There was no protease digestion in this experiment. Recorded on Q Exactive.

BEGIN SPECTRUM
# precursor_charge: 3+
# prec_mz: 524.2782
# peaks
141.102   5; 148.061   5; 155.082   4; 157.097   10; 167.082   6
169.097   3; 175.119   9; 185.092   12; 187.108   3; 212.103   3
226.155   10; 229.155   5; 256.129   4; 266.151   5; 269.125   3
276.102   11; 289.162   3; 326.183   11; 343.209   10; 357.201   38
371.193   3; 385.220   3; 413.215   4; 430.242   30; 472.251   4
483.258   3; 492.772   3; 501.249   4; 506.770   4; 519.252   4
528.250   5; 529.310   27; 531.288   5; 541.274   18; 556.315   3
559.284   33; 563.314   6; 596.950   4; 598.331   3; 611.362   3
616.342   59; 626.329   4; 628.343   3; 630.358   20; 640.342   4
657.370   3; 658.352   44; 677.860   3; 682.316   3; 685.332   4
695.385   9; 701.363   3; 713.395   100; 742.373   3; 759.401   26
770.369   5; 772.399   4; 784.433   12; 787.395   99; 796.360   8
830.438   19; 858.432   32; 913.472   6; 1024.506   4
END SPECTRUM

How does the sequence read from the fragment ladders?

The uncharged mass of the precursor at m/z 524.2782 (3+) is 1569.813 Da.

y ions: C-terminus first, starting mass water plus a proton (19.018):
y1 175.119: +156.101 = R
y3 343.209: +168.090 = a gap that may be A + P (this step gives no order)
y4 430.242: +87.033 = S
y5 529.310: +99.068 = V
y6 616.342: +87.032 = S
y7 713.395: +97.053 = P
y8 784.433: +71.038 = A
y9 913.472: +129.039 = E
Last y ion to whole peptide (MH+): 657.35 = residues not identified by this step

b ladder (N-terminus first), start = proton (1.007):
b 385.220: +384.213 = residues not identified by this step
b 472.251: +87.031 = S
b 559.284: +87.033 = S
b 658.352: +99.068 = V
b 787.395: +129.043 = E
b 858.432: +71.037 = A

That gives [gap 384.213]SSVEAPSVS[gap 168.090]R; these steps do not settle the rest.

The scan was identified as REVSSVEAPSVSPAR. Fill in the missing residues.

384.213: REV, 384.212 by calculation
168.090: PA, 168.090 by calculation
Calculated mass 1569.811 Da; observed 1569.813 Da.

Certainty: 0.99
Assignments: 175.119 (y1) | 343.209 (y3) | 430.242 (y4) | 529.310 (y5) | 616.342 (y6) | 713.395 (y7) | 357.201 (y7²⁺) | 784.433 (y8) | 913.472 (y9) | 506.770 (y10²⁺) | 385.220 (b3) | 472.251 (b4) | 559.284 (b5) | 658.352 (b6) | 787.395 (b7) | 858.432 (b8) | 326.183 (y3-NH3) | 413.215 (y4-NH3) | 598.331 (y6-H2O) | 695.385 (y7-H2O) | 269.125 (b2-NH3) | 541.274 (b5-H2O) | 640.342 (b6-H2O) | 770.369 (b7-NH3) | 1024.506 (b10-H2O) | 531.288 (a5) | 630.358 (a6) | 759.401 (a7) | 830.438 (a8) | 141.102 (int AP-CO) | 157.097 (int PS-CO) | 167.082 (int PS-H2O) | 169.097 (int AP) | 185.092 (int PS) | 187.108 (int VS) | 256.129 (int APS) | 371.193 (int PSVS)